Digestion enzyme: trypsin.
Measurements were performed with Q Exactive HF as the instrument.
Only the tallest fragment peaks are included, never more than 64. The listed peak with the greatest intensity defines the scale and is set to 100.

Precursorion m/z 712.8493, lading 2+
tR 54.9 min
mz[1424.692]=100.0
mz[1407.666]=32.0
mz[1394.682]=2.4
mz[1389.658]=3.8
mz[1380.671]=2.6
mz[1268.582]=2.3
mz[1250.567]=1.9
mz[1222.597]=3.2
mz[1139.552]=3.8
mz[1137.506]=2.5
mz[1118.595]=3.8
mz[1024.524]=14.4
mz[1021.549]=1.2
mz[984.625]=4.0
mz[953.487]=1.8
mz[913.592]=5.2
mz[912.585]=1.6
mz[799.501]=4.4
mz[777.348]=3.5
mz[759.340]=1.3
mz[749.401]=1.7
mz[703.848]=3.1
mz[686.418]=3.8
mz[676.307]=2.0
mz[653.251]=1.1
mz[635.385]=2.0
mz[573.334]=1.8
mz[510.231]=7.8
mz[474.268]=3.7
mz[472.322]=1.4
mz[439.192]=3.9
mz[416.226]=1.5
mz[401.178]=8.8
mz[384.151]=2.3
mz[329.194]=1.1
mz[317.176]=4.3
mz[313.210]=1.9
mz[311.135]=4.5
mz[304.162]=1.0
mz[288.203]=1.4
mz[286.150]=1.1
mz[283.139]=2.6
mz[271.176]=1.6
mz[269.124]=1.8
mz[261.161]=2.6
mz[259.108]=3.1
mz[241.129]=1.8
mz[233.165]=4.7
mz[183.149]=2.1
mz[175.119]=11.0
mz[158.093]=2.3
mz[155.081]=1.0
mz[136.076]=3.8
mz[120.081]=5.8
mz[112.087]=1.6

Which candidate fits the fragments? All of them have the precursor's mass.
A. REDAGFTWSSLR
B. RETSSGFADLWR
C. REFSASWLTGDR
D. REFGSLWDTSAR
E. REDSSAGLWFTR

Choice A, REDAGFTWSSLR.

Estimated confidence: 99%
Peak annotations: 112.087 -> immonium R-NH3, 120.081 -> immonium F, 158.093 -> y1-NH3, 175.119 -> y1, 269.124 -> b2-NH3, 271.176 -> y2-NH3, 286.150 -> b2, 288.203 -> y2, 384.151 -> b3-NH3, 401.178 -> b3, 676.307 -> b6, 703.848 -> precursor-H2O²⁺, 749.401 -> y6, 759.340 -> b7-H2O, 777.348 -> b7, 953.487 -> y8, 1024.524 -> y9, 1137.506 -> b10, 1139.552 -> y10, 1250.567 -> b11, 1268.582 -> y11, 1424.692 -> precursor